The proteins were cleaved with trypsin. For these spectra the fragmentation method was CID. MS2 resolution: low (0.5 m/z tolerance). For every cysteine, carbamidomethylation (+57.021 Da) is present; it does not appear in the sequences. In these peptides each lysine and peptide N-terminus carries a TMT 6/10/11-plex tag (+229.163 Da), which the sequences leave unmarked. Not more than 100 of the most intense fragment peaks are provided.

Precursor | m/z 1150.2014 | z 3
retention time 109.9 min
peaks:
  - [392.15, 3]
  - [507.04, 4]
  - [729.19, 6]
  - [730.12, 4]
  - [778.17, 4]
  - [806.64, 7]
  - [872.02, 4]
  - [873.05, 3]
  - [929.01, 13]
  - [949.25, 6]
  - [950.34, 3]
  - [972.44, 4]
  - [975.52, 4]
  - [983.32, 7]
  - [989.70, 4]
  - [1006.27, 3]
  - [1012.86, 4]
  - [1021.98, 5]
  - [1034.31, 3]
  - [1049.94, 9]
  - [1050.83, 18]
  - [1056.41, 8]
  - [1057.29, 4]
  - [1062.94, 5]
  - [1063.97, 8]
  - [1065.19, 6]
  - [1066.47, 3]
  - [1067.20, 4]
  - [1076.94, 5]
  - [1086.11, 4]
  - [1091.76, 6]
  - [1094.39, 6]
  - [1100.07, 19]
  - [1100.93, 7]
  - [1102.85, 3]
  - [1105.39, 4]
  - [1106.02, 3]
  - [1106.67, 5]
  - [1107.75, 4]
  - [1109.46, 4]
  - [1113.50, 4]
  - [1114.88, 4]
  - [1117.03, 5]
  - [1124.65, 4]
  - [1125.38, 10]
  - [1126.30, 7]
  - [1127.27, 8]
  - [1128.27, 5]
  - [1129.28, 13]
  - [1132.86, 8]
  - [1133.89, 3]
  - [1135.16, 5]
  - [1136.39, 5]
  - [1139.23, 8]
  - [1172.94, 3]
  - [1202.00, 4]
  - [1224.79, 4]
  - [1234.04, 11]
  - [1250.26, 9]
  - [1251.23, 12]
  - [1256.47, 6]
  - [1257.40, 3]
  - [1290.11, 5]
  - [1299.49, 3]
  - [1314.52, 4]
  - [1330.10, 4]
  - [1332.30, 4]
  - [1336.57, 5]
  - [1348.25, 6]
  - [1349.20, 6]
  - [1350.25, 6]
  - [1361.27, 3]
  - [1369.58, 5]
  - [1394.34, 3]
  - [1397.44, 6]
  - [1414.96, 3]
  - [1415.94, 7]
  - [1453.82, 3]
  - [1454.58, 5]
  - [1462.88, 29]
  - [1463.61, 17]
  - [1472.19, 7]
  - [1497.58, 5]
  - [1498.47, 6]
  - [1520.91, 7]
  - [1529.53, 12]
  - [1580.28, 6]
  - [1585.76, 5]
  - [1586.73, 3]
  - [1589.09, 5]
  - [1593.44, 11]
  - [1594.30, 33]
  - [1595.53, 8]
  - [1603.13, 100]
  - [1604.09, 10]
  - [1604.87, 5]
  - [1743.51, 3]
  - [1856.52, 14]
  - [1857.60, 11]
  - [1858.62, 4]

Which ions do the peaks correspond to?
507.04: y4, 778.17: y7 +GTI, 949.25: y9 +GN, 1063.97: y10 +D, 1135.16: y11 +A, 1250.26: y12 +D, 1349.20: y13 +V, 729.19: b5, 1056.41: b8 +PTE, 1127.27: b9 +A, 1256.47: b10 +E, 1369.58: b11 +L, 1497.58: b12 +Q, 1743.51: b14 +DM, 1856.52: b15 +I, 929.01: b15++, 1050.83: b17++ +NE, 1100.07: b18++ +V, 1414.96: b25++, 1529.53: b27++ +ID, 1603.13: b28++ +F, 1332.30: y13-NH3, 1593.44: b28-H2O++, 1462.88: b26-H2O++ or b26-NH3++, 1594.30: b13-H2O or b28-NH3++, 730.12: b5 13C, 950.34: y9 13C, 1057.29: b8 13C, 1128.27: b9 13C, 1257.40: b10 13C, 1350.25: y13 13C, 1498.47: b12 13C, 1857.60: b15 13C

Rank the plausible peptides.
SLGQNPTEAELQDMINEVDADGNGTIDFPE
Certainty: 0.99

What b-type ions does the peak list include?
b5, b8, b9, b10, b11, b12, b14, b15, b17, b18, b25, b27 and b28.